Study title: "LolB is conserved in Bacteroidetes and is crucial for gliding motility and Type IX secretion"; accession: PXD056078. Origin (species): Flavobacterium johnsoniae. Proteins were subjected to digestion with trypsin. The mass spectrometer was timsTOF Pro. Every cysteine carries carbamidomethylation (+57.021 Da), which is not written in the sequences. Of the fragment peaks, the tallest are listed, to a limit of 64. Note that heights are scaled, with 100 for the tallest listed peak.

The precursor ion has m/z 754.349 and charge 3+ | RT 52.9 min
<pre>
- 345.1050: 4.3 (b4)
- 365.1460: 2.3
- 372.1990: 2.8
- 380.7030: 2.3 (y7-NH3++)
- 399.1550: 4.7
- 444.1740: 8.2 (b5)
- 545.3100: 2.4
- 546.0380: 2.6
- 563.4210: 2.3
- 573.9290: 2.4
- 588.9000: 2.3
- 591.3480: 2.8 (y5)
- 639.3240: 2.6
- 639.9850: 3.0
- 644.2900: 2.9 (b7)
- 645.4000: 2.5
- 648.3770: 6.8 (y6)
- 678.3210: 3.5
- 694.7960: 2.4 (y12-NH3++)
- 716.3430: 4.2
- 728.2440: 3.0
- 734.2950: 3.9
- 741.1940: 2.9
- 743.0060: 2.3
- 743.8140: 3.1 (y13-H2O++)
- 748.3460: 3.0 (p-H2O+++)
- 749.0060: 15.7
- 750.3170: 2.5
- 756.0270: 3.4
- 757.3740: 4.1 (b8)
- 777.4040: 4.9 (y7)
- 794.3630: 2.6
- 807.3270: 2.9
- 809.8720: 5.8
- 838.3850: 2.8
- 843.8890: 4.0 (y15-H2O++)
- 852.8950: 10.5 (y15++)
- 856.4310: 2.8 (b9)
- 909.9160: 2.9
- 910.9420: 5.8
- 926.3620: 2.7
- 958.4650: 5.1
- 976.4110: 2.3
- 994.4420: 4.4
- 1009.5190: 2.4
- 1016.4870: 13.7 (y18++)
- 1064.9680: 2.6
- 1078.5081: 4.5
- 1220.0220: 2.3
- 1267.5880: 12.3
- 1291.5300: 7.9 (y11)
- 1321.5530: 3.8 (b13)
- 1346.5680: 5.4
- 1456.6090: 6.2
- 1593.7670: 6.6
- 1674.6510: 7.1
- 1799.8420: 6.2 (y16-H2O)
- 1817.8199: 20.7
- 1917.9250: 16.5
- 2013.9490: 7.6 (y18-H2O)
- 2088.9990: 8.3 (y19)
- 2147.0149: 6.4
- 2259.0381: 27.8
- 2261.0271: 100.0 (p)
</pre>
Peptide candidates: {"DGGDVISLVNPDDYEGMTVLK + an aluminium ion in place of three protons (+23.958 Da) (site open)": "good"}
Protein match: TonB-linked outer membrane protein, SusC/RagA family (SAMN05444388_10228, A0A1M5IBV6)
Residues: 206-226
Species: Flavobacterium johnsoniae
Measured neutral mass: 2260.025 Da